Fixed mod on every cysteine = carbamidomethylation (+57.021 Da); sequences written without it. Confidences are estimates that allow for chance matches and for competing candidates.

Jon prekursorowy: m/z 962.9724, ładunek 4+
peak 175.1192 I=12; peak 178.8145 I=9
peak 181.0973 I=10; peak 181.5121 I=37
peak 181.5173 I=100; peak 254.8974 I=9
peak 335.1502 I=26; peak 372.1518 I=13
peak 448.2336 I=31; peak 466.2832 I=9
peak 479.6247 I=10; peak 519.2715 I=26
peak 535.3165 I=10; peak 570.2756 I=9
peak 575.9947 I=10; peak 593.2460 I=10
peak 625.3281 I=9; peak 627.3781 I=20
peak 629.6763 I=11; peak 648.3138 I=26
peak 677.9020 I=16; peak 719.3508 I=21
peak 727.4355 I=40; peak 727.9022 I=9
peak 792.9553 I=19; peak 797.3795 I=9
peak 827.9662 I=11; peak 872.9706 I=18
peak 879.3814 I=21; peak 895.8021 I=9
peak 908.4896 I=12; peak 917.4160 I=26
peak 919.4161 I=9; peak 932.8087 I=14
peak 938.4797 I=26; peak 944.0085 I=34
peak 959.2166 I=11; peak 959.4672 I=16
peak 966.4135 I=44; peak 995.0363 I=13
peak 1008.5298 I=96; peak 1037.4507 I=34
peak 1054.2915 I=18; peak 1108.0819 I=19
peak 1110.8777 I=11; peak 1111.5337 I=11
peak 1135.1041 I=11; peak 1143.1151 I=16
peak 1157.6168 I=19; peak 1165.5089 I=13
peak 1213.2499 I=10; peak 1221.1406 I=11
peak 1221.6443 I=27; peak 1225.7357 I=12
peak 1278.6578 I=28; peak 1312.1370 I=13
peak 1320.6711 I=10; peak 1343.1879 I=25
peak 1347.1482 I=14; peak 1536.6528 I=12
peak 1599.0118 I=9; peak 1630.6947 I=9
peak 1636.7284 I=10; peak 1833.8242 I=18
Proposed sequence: LRGRYPALAAALTVMCAAEPTVQDQQASCAEALCR - 0.99
PTMs: only the fixed ones
Elemental formula: C160H266N50O52S4
Calculated monoisotopic mass: 3847.8590 Da
Intensity explained: 55%
Bonds covered: 22 of 34
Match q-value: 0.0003
Source protein: Dynein heavy chain (CHLRE_01g021950v5, A0A2K3E6A9)
Assignments: y1 175.1192 | y2 335.1502 | internal-QDQ 372.1518 | y3 448.2336 | y4 519.2715 | b10(2+) 535.3165 | b12(2+) 627.3781 | b18(3+) 629.6763 | y5 648.3138 | b13(2+) 677.9020 | y6 719.3508 | b14(2+) 727.4355 | b15(2+) 792.9553 | b16(2+) 872.9706 | y7 879.3814 | b17(2+) 908.4896 | y16(2+) 917.4160 | b18(2+) 944.0085 | y8 966.4135 | b19(2+) 1008.5298 | y9 1037.4507 | b31(3+) 1110.8777 | y10 1165.5089 | b23(2+) 1221.1406 | b23(2+) M+1 1221.6443 | b24(2+) 1278.6578 | y13 1536.6528 | y16 1833.8242

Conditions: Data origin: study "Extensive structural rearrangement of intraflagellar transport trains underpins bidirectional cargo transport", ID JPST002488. Species sampled: Chlamydomonas reinhardtii. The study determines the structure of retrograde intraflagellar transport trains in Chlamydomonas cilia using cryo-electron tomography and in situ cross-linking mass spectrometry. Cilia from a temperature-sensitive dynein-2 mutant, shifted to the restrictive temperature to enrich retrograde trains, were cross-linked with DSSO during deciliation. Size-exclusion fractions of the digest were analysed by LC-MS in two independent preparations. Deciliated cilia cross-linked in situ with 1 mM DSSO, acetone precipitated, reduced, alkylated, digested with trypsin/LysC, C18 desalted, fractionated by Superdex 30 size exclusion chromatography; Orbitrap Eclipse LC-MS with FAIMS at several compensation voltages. Recorded for this sample: strain: CC-4422 (dhc1b-3, mt+); genotype: dhc1b-3 temperature-sensitive dynein-2 heavy chain mutant; material: cilia; treatment: 34 °C for 10 hours, in situ DSSO cross-linking; medium: Tris-acetate-phosphate (TAP); extract: DSSO cross-linked peptides, size exclusion chromatography fraction; fraction: SEC B2. Proteins were subjected to digestion with trypsin. Note that the instrument was Orbitrap Eclipse.